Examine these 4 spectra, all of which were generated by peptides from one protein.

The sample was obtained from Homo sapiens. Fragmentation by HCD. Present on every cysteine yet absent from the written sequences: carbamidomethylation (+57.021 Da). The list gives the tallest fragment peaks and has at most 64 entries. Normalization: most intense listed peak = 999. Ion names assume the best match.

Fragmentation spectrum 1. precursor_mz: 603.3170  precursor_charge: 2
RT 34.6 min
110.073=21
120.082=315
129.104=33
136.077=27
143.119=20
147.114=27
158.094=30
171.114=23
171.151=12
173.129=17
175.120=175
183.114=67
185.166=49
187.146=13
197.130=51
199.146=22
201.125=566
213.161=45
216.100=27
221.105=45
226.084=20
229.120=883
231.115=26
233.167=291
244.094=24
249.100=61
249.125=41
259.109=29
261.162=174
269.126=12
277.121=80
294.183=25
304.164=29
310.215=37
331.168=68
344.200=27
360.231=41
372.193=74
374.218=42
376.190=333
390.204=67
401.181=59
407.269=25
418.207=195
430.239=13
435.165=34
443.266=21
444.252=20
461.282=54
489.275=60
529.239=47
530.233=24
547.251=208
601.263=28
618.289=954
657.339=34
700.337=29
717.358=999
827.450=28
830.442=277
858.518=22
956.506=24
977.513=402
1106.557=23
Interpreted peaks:
717.358: y6
618.289: y5
229.120: b2
201.125: a2
977.513: y8
376.190: b3
120.082: imm(F)
233.167: int(FL-CO)
830.442: y7
547.251: y4
418.207: y3
175.120: y1
261.162: int(FL)
277.121: int(EF)
372.193: int(EFL-H2O)
390.204: int(EFL)
489.275: b4
401.181: y3-NH3
461.282: a4
185.166: int(LV-CO)
529.239: y4-H2O
213.161: int(LV)
360.231: int(FLV)
249.125: int(EF-CO)
158.094: y1-NH3
259.109: int(EF-H2O)
304.164: y2
700.337: y6-NH3
601.263: y5-NH3
216.100: int(EN-CO)
244.094: int(EN)
1106.557: y9
171.114: int(VA)
226.084: int(EN-H2O)
143.119: int(VA-CO)
Likeliest peptide: VEFLVAENER - very high

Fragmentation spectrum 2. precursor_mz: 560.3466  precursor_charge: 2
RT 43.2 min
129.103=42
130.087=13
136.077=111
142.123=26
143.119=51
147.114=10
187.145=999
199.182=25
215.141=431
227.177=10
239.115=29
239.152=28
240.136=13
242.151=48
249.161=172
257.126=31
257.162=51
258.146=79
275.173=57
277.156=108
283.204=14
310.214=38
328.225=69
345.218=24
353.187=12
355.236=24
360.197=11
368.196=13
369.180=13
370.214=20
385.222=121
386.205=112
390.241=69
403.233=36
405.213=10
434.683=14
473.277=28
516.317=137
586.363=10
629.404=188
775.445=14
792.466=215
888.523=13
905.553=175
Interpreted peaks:
187.145: a2
215.141: b2
792.466: y6
629.404: y5
905.553: y7
249.161: int(LY-CO)
516.317: y4
385.222: y3-H2O
386.205: y3-NH3
136.077: imm(Y)
277.156: int(LY)
258.146: y2-NH3
390.241: int(LLY)
328.225: b3
275.173: y2
257.162: y2-H2O
242.151: int(LQ)
129.103: y1-H2O
310.214: b3-H2O
403.233: y3
257.126: int(QQ)
473.277: b4-H2O
199.182: int(LL-CO)
355.236: int(LLQ)
370.214: int(LQQ)
775.445: y6-NH3
888.523: y7-NH3
130.087: y1-NH3
586.363: b5-H2O
147.114: y1
227.177: int(LL)
Likeliest peptide: TLLYLLQQK - very high

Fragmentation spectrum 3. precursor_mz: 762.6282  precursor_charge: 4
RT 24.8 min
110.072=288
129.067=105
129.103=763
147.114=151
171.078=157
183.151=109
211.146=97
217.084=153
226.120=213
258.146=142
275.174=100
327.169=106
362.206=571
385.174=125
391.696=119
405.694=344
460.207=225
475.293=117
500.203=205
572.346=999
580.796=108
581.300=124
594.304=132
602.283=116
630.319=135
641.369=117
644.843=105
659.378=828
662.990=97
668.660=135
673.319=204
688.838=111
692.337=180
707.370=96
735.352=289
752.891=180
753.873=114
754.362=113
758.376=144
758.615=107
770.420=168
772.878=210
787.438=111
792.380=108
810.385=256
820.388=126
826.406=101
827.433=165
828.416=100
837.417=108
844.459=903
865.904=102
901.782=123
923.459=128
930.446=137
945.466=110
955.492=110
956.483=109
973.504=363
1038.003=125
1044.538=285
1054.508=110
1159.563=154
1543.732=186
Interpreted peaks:
572.346: y5
844.459: y8
659.378: y6
129.103: y1-H2O
362.206: y3
973.504: y9
405.694: b8++
735.352: b21+++
110.072: imm(H)
1044.538: y10
810.385: b8
460.207: b4
500.203: int(PSAED)
673.319: b7
1543.732: y15
752.891: b14++
692.337: b20+++
770.420: y7-NH3
827.433: y8-NH3
1159.563: y11
217.084: b2
147.114: y1
758.376: precursor-NH3++++
258.146: y2-NH3
668.660: b19+++
630.319: b18+++
923.459: b9
385.174: int(PSAE)
1038.003: b20++
901.782: y26+++
641.369: y6-H2O
475.293: y4
602.283: b6
754.362: b22+++
787.438: y7
688.838: b13++
1054.508: y20-NH3++
955.492: y9-H2O
956.483: y9-NH3
183.151: int(PL-CO)
792.380: b8-H2O
327.169: b3-H2O
275.174: y2
211.146: int(PL)
Likeliest peptide: TDKDAAAHLQTSHKPSAEDAEGQSPLSQK - very high

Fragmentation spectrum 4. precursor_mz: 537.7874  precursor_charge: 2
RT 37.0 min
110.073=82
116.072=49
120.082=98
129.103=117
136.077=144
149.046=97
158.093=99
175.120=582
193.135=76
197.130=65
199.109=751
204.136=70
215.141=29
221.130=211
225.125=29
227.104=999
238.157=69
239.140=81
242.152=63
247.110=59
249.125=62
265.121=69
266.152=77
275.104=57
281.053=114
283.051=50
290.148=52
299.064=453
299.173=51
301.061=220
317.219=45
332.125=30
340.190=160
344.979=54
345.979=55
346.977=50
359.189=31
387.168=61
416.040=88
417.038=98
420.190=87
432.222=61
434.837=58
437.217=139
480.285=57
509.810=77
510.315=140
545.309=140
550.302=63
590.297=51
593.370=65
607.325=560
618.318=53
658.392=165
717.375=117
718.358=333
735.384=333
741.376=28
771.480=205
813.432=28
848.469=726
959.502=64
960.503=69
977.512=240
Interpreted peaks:
227.104: b2
199.109: a2
848.469: y7
175.120: y1
607.325: y5
718.358: y6-NH3
735.384: y6
977.512: y8
340.190: b3
437.217: y3
717.375: y6-H2O
158.093: y1-NH3
120.082: imm(F)
420.190: y3-NH3
960.503: y8-H2O isotope
959.502: y8-H2O
242.152: int(IQ)
550.302: y4
290.148: y2
299.173: int(IQG)
590.297: y5-NH3
359.189: y6-H2O++
Likeliest peptide: PEIQGIFDR - very high

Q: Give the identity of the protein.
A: Nuclear receptor-binding factor 2 (NRBF2, Q96F24).

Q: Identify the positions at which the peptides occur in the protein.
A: TDKDAAAHLQTSHKPSAEDAEGQSPLSQK (90-118), PEIQGIFDR (128-136), TLLYLLQQK (140-148), VEFLVAENER (182-191).

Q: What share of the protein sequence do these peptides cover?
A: The covered part amounts to 57 of 287 residues (20%).